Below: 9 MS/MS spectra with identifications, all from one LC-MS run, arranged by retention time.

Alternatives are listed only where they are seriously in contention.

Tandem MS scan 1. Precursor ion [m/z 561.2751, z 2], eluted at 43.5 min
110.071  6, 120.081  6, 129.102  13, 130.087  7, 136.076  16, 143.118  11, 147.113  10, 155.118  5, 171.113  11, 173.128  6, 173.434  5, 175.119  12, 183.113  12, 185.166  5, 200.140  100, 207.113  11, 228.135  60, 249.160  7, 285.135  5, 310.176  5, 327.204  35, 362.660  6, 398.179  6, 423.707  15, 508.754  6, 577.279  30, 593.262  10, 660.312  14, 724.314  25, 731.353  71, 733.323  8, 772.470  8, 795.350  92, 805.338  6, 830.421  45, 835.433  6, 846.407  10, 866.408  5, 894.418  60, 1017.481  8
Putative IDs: {"NLVAM[+15.9949]GC[+58.0055]LAR": 0.90}
Fragment assignments:
ion	m/z
y1	175.119
y5	577.279
y6	724.314
y6++	362.660
y7	795.350
y7++	398.179
y8	894.418
b2	228.135
b3	327.204
y6-CH4SO	660.312
y7-CH4SO	731.353
y8-CH4SO	830.421
b3-NH3	310.176
a2	200.140
internal-VA-CO	143.118
internal-VA	171.113

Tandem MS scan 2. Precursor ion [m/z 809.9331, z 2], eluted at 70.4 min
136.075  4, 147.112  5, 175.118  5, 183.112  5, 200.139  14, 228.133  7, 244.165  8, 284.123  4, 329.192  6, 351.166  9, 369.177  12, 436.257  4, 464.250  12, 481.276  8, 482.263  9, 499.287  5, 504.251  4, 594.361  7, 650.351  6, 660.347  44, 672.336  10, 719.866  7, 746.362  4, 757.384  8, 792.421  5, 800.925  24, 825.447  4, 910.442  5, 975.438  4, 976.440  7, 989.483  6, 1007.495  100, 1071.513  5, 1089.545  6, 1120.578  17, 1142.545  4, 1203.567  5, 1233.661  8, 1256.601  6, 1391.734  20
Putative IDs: {"QVGTLIPTHGFSSFK": 0.99}
Fragment assignments:
ion	m/z
y1	147.112
y6	672.336
y8	910.442
y9	1007.495
y9++	504.251
y10	1120.578
y11	1233.661
y13	1391.734
b2	228.133
b5	499.287
y9-H2O	989.483
b4-NH3	369.177
b5-H2O	481.276
b5-NH3	482.263
b6-H2O	594.361
a2	200.139
p-H2O++	800.925

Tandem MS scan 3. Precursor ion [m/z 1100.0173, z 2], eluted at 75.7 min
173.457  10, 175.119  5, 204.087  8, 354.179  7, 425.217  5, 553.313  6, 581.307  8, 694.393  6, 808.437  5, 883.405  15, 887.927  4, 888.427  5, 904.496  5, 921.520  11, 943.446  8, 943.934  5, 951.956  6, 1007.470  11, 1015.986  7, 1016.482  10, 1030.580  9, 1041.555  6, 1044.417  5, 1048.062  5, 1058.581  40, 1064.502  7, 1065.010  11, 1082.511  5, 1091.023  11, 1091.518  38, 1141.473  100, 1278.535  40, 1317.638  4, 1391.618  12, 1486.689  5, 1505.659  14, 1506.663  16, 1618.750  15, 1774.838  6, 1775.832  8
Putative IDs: {"APQQGVLNLHPC[+58.0055]PYSSLC[+58.0055]R": 0.90}
Fragment assignments:
ion	m/z
y1	175.119
y7	883.405
y8	1044.417
y9	1141.473
y10	1278.535
y11	1391.618
y12	1505.659
y13	1618.750
y15	1774.838
y15++	887.927
y16++	951.956
y17++	1015.986
y18++	1064.502
b4	425.217
b6	581.307
b7	694.393
b8	808.437
b9	921.520
b10	1058.581
y16-NH3++	943.446
y17-NH3++	1007.470
b9-NH3	904.496
b10-NH3	1041.555
a6	553.313
a10	1030.580
p-H2O++	1091.023
p-NH3++	1091.518
internal-PQQ	354.179
y15++ isotope	888.427
y16-NH3++ isotope	943.934
y17++ isotope	1016.482
y18++ isotope	1065.010
y12 isotope	1506.663
y15 isotope	1775.832

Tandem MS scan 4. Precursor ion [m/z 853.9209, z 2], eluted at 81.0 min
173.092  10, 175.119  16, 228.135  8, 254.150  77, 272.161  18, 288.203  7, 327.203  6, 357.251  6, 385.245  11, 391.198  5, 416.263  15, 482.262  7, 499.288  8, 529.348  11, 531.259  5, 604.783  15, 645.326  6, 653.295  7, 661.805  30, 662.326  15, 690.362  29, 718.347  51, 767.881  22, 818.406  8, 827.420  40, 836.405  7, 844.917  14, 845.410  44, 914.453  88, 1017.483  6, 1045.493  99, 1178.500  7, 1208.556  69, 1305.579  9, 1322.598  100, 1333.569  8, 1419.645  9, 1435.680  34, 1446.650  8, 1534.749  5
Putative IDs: {"ATVLNYMSHC[+58.0055]IQIR": 0.90}
Fragment assignments:
ion	m/z
y1	175.119
y2	288.203
y3	416.263
y4	529.348
y5	690.362
y6	827.420
y7	914.453
y8	1045.493
y9	1208.556
y9++	604.783
y10	1322.598
y10++	661.805
y11	1435.680
y11++	718.347
y12	1534.749
y12++	767.881
y13++	818.406
b2	173.092
b3	272.161
b4	385.245
b5	499.288
b9	1017.483
b10	1178.500
b12	1419.645
y10-NH3	1305.579
y10-NH3++	653.295
b3-H2O	254.150
b5-NH3	482.262
b6-NH3	645.326
a4	357.251
p-H2O++	844.917
p-NH3++	845.410
internal-LN	228.135
internal-VLN	327.203
internal-LNY	391.198

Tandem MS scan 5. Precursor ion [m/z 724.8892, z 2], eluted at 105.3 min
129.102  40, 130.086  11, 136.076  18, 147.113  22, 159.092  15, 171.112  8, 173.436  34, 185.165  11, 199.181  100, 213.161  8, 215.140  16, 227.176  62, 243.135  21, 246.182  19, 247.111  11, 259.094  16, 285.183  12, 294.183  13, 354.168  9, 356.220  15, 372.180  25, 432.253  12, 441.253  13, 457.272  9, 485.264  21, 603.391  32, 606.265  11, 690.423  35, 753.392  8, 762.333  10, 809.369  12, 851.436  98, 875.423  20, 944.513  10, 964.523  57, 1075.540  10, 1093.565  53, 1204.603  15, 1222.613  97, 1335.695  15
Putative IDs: {"ILEELC[+58.0055]SPFIVK": 0.90}
Fragment assignments:
ion	m/z
y1	147.113
y2	246.182
y5	603.391
y6	690.423
y7	851.436
y8	964.523
y9	1093.565
y10	1222.613
y11	1335.695
b2	227.176
b3	356.220
b4	485.264
y1-H2O	129.102
y1-NH3	130.086
y10-H2O	1204.603
a2	199.181
a4	457.272
internal-IV-CO	185.165
internal-IV	213.161
internal-LE-CO	215.140
internal-LE	243.135
internal-EE	259.094
internal-LEE-H2O	354.168
internal-LEE	372.180

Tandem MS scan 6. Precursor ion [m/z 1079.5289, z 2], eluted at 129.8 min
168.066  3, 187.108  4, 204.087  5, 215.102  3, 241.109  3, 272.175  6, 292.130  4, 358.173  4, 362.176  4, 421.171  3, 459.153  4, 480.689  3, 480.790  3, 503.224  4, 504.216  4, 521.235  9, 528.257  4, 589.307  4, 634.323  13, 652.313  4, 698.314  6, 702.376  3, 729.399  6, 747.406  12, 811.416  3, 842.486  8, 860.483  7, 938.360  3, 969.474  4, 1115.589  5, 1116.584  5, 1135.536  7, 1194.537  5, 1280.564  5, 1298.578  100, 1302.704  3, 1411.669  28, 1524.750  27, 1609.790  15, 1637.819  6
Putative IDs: {"TGAQYILLPC[+58.0055]ASALC[+58.0055]GFSVK": 0.90}
Fragment assignments:
ion	m/z
y6	698.314
y7	811.416
y9	969.474
y12	1298.578
y13	1411.669
y14	1524.750
y15	1637.819
b4	358.173
b5	521.235
b6	634.323
b7	747.406
b8	860.483
y12-H2O	1280.564
b5-H2O	503.224
b5-NH3	504.216
b7-H2O	729.399
b8-H2O	842.486
internal-SV	187.108
internal-QY	292.130

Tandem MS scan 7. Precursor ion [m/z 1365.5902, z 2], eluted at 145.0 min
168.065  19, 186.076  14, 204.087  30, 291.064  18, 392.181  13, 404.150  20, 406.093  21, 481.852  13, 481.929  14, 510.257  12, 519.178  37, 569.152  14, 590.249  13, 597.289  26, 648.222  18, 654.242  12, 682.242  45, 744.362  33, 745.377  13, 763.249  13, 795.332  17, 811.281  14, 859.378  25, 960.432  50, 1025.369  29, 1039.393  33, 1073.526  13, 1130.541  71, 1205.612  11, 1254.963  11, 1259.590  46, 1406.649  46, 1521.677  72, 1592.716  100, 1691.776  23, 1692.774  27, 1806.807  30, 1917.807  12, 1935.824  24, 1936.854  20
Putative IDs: {"IYDC[+58.0055]ELEDVADFEGLTDFSDTFK": 0.90}
Fragment assignments:
ion	m/z
y4	510.257
y5	597.289
y6	744.362
y7	859.378
y8	960.432
y9	1073.526
y10	1130.541
y11	1259.590
y12	1406.649
y13	1521.677
y14	1592.716
y15	1691.776
y16	1806.807
b3	392.181
b5	682.242
b6	795.332
b8	1039.393
a5	654.242
internal-C[+58.0055]E	291.064
internal-C[+58.0055]EL	404.150
internal-DC[+58.0055]E	406.093
internal-DC[+58.0055]EL	519.178
internal-YDC[+58.0055]E	569.152
y6 isotope	745.377
y15 isotope	1692.774

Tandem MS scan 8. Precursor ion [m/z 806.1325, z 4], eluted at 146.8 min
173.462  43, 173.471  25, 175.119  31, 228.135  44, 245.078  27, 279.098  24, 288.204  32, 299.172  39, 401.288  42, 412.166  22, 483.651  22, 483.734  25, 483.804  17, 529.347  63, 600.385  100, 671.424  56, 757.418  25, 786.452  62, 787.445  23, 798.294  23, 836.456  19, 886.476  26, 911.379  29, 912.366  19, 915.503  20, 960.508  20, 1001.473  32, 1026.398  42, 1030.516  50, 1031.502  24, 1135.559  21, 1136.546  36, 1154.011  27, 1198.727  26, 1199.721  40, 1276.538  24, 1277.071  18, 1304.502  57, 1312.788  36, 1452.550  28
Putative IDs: {"LC[+58.0055]HPC[+58.0055]QIDYDFVGKLETLDEDAAQLLR": 0.90}
Fragment assignments:
ion	m/z
y1	175.119
y2	288.204
y3	401.288
y4	529.347
y5	600.385
y6	671.424
y7	786.452
y8	915.503
y9	1030.516
y15++	836.456
b3	412.166
b6	798.294
b7	911.379
b8	1026.398
b10	1304.502
b19++	1154.011
internal-DE	245.078
internal-DY	279.098
y7 isotope	787.445
y9 isotope	1031.502

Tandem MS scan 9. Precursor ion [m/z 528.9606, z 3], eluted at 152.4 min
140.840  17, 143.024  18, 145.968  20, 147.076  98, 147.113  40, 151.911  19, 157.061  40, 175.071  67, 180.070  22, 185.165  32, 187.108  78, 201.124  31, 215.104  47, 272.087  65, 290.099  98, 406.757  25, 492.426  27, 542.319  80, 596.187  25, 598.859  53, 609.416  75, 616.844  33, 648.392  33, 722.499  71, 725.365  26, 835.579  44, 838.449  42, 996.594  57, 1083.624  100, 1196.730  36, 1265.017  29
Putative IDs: {"SSDVLSC[+58.0055]ILHLLVK": 0.90}
Fragment assignments:
ion	m/z
y1	147.113
y5	609.416
y6	722.499
y7	835.579
y8	996.594
y9	1083.624
y9++	542.319
y10	1196.730
y10++	598.859
y11++	648.392
b2	175.071
b3	290.099
b2-H2O	157.061
b3-H2O	272.087
a2	147.076
internal-DV-CO	187.108
internal-LS	201.124
internal-DV	215.104

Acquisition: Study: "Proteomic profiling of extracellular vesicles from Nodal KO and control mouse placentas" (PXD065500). Organism of origin: Mus musculus. EVs from digested placenta isolated by size exclusion chromatography; proteins stacked in SDS-PAGE gel band, reduced, alkylated, trypsin digested; nanoLC EASY-Spray C18, 3 h gradient, Orbitrap Fusion, HCD. Sample conditions: material: placental extracellular vesicles; time: embryonic day 10.5; extract: size exclusion chromatography EVs, gel band. Peptides were generated by digestion with trypsin. Instrument used: Orbitrap Fusion.